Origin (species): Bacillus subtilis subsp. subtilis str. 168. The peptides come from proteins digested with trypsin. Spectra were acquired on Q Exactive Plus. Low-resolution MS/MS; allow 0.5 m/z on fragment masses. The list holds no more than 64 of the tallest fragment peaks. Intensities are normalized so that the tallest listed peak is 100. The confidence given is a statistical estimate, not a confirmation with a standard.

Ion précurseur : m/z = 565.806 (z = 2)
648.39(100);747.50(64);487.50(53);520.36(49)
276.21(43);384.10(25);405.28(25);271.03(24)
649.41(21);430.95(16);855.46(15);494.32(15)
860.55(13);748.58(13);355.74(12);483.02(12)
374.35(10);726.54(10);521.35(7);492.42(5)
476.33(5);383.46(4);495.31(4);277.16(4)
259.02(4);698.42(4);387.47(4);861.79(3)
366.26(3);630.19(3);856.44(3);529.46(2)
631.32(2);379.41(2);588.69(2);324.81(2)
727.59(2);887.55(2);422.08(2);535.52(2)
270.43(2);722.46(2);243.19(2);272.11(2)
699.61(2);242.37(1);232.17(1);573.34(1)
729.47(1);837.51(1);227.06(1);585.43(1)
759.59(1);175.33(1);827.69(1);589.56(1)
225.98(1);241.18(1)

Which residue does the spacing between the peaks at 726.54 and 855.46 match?
The observed gap, 128.92, agrees with the residue mass of glutamate (E), 129.04.

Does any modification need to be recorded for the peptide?
Affirmative: formylation on the N-terminus.

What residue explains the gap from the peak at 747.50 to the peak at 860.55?
The gap is 113.05, which matches leucine or isoleucine (L/I), residue mass 113.08.

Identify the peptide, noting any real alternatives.
(+27.99)-EILVKDETR [probable, 90%]

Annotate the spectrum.
m/z 271.03: b2
m/z 276.21: y2
m/z 324.81: y5^2
m/z 366.26: b3-H2O
m/z 374.35: y6^2
m/z 384.10: b3
m/z 405.28: y3
m/z 430.95: y7^2
m/z 487.50: y8^2
m/z 520.36: y4
m/z 521.35: y4 isotope
m/z 648.39: y5
m/z 649.41: y5 isotope
m/z 698.42: a6
m/z 726.54: b6
m/z 727.59: b6 isotope
m/z 747.50: y6
m/z 748.58: y6 isotope
m/z 855.46: b7
m/z 856.44: b7 isotope
m/z 860.55: y7

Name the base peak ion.
m/z: 648.39 | Ion: y5 | Description: the last 5 residues (KDETR), charge 1+